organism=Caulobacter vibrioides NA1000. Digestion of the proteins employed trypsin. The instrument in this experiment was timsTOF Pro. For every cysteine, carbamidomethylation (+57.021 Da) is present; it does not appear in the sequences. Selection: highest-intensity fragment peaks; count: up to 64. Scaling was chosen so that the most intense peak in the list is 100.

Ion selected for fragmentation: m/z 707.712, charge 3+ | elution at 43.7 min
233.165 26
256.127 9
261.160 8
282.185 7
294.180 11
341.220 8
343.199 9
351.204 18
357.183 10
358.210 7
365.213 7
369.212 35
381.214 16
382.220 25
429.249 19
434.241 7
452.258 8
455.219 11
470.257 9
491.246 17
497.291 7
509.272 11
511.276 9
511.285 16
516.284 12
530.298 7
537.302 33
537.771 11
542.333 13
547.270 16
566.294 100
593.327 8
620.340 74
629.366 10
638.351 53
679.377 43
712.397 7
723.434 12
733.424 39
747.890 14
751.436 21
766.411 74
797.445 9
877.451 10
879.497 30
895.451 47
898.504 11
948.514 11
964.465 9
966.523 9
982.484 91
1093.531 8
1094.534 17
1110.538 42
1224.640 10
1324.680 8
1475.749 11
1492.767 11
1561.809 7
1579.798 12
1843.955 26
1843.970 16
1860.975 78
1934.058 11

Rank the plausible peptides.
FLPALSPATLQSESLGQSFK, probability 99%

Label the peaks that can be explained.
a2 (233.165); int(SPA) (256.127); b2 (261.160); y2 (294.180); int(TLQ) (343.199); b3 (358.210); int(PALS) (369.212); y3 (381.214); b4 (429.249); y4 (509.272); int(PATLQ) (511.285); int(PALSPA) (537.302); b5 (542.333); y5 (566.294); b6 (629.366); y6 (679.377); y7 (766.411); y8-H2O (877.451); y8 (895.451); b9 (898.504); y9-H2O (964.465); y9 (982.484); y10 (1110.538); y12 (1324.680); y14-NH3 (1475.749); y14 (1492.767); y15 (1579.798); y18-NH3 (1843.955); y18 (1860.975)

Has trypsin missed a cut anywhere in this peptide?
No missed cleavages.

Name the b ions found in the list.
b2, b3, b4, b5, b6 and b9.